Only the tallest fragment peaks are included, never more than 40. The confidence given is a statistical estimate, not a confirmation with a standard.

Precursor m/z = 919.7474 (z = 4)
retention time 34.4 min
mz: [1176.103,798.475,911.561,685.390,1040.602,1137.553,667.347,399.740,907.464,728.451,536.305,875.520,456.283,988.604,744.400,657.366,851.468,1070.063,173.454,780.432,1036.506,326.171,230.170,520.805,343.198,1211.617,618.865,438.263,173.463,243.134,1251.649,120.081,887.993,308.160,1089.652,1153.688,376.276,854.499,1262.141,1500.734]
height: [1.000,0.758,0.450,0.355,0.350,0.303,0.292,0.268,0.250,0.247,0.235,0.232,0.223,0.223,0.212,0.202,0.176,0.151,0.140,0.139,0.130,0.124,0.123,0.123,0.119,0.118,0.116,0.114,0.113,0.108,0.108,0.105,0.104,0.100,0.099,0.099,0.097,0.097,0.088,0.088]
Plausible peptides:
  [+229.1629]-VC[+57.0215]PVLIELTAPDSNDDVK[+229.1629]TEAVAIMC[+57.0215]K[+229.1629] - very high, 99%
Formula: C151[13C]12H274N35[15N]3O50S3; Theoretical neutral mass: 3674.9542 Da; Error: +1.7 ppm; Intensity explained: 55%; Backbone bonds with an ion: 14 of 26; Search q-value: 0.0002; Measured neutral mass: 3674.960 Da; Order taken from the database: V1-V4, P11-D12, S13-D16, V17-V22
Peak identities: 376.276 -> y1 | 536.305 -> y2 | 667.347 -> y3 | 780.432 -> y4 | 851.468 -> y5 | 854.499 -> y11++ | 1070.063 -> y15++ | 1176.103 -> y17++ | 1211.617 -> y18++ | 1262.141 -> y19++ | 685.390 -> b4 | 798.475 -> b5 | 911.561 -> b6 | 1040.602 -> b7 | 1153.688 -> b8 | 243.134 -> int IE | 230.170 -> intact tag
Probably co-isolated: [+229.1629]-TVLANFLTESSDITEYSPTQGVR (3+), giving 657.366 -> y6 | 728.451 -> b5 | 744.400 -> y7 | 875.520 -> b6 | 907.464 -> y8 | 988.604 -> b7 | 1036.506 -> y9 | 1089.652 -> b8 | 1137.553 -> y10

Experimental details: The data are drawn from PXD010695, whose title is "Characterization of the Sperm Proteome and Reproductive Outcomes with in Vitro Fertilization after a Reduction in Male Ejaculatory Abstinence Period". The sample derives from Homo sapiens. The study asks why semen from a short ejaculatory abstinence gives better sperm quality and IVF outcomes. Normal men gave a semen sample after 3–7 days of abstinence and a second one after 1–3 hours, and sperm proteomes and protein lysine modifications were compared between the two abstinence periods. Experimental condition: material: sperm from semen; clinical group: normal. The proteins were cleaved with trypsin. For these measurements the instrument was Orbitrap Fusion and fragmentation was done by HCD.